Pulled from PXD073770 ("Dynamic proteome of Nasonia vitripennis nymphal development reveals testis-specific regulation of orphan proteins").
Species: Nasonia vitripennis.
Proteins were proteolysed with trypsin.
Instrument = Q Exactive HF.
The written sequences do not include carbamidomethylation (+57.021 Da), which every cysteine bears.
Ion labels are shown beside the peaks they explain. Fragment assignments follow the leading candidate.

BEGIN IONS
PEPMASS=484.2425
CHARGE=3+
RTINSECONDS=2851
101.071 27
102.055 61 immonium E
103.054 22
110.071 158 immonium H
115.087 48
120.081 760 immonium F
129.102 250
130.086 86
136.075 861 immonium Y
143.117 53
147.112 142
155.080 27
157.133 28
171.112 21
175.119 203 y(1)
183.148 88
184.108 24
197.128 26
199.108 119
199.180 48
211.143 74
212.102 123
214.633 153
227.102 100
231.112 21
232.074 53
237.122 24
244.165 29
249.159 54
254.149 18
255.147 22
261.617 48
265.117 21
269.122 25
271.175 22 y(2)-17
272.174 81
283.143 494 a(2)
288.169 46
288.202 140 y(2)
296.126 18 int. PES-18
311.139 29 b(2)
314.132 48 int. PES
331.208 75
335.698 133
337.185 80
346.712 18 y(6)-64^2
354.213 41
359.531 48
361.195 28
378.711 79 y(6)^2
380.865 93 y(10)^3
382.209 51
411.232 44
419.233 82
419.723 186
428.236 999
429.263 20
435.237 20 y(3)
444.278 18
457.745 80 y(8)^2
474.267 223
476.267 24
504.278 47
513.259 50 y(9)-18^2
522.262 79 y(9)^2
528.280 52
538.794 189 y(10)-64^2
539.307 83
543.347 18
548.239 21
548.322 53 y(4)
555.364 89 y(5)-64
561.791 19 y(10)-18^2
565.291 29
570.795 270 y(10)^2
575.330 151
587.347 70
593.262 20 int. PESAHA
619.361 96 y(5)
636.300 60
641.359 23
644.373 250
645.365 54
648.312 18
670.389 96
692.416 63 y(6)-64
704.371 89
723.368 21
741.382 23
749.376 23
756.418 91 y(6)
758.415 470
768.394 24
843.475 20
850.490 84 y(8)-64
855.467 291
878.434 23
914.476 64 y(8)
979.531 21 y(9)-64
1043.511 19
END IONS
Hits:
1. FYPESAHALM[Oxidation]LR (confidence 99%)
Elemental formula: C66H99N17O18S
Share of listed intensity explained: 42%
Bonds covered: 9 of 11
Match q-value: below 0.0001
Species: Nasonia vitripennis